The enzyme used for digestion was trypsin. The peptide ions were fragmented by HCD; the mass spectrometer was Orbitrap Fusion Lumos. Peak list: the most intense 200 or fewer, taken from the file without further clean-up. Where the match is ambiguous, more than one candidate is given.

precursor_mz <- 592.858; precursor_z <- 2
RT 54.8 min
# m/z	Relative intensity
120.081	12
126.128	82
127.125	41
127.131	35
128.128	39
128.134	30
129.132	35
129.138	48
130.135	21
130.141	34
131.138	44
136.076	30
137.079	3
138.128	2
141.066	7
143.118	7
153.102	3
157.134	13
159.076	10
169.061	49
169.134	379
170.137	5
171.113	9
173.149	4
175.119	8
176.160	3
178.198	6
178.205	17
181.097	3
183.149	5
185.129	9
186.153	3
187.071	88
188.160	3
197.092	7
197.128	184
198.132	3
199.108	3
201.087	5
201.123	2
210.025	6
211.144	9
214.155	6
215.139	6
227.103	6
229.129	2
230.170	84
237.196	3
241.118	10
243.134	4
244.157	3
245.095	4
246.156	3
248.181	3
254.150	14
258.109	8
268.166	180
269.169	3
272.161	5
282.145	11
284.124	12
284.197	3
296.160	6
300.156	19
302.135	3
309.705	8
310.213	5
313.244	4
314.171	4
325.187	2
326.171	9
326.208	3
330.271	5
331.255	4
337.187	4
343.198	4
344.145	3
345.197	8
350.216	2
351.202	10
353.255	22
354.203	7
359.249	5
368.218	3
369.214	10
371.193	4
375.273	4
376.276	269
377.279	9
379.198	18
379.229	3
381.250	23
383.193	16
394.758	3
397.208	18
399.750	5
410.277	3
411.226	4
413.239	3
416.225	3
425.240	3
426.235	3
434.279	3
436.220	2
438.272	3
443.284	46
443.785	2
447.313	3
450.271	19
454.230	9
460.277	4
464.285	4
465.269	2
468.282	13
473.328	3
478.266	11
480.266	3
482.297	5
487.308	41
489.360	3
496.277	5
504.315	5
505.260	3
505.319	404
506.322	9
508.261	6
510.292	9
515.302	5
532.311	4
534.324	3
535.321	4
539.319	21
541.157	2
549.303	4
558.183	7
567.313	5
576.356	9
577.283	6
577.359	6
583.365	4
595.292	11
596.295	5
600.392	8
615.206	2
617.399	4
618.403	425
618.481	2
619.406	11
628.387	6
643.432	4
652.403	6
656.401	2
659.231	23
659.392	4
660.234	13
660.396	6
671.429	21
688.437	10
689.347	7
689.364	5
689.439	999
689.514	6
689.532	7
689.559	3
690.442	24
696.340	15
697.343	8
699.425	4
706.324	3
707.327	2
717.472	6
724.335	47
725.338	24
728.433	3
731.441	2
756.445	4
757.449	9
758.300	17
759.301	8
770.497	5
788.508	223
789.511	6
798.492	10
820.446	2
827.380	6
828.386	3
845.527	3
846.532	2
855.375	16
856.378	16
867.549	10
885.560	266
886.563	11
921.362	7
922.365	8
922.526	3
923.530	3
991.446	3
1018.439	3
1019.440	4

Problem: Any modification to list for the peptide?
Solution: Yes. Modification(s): a TMT 6/10/11-plex tag on K9.

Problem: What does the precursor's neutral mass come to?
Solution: 1183.701 Da; that is (m/z − 1.00728) times 2.

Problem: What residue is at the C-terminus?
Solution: Lysine (K).

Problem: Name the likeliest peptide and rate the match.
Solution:
1. EGLPVALEK[+229.1629] (prob. 99%)

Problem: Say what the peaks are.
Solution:
ion	m/z
reporter	126.128
reporter	127.125
reporter	127.131
reporter	128.128
reporter	128.134
reporter	129.132
reporter	129.138
reporter	130.135
reporter	130.141
reporter	131.138
GL-CO internal	143.118
AL-CO internal	157.134
a2+	159.076
b2-H2O+	169.061
PV-CO internal	169.134
PV-CO internal 13C	170.137
GL internal	171.113
LP-CO internal	183.149
AL internal	185.129
b2+	187.071
PV internal	197.128
PV internal 13C	198.132
LP internal	211.144
LE-CO internal	215.139
tag ion	230.170
LE internal	243.134
GLP internal	268.166
GLP internal 13C	269.169
a3+	272.161
b3-H2O+	282.145
VAL internal	284.197
ALE-H2O internal	296.160
b3+	300.156
LPV internal	310.213
ALE internal	314.171
y1-NH3+	359.249
a4+	369.214
y1+	376.276
y1+ 13C	377.279
b4-H2O+	379.198
LPVA internal	381.250
y5++	394.758
b4+	397.208
VALE internal	413.239
y6-H2O++	434.279
y6++	443.284
y6++ 13C	443.785
a5+	468.282
b5-H2O+	478.266
y2-H2O+	487.308
b5+	496.277
y2+	505.319
y2+ 13C	506.322
PVALE internal	510.292
a6+	539.319
b6-H2O+	549.303
b6+	567.313
y3-H2O+	600.392
y3+	618.403
y3+ 13C	619.406
y4-H2O+	671.429
y4+	689.439
y5-H2O+	770.497
y5+	788.508
y5+ 13C	789.511
y6-H2O+	867.549
y6+	885.560
y6+ 13C	886.563

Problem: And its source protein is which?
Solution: RNA transcription, translation and transport factor protein (RTRAF, Q9CQE8), residues 177 to 185.

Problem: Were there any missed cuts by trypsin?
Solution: No, none.

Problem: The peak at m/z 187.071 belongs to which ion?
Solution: The ion b2+ accounts for m/z 187.071: the first 2 residues (EG), charge 1+.

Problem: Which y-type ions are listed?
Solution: y1, y2, y3, y4, y5 and y6.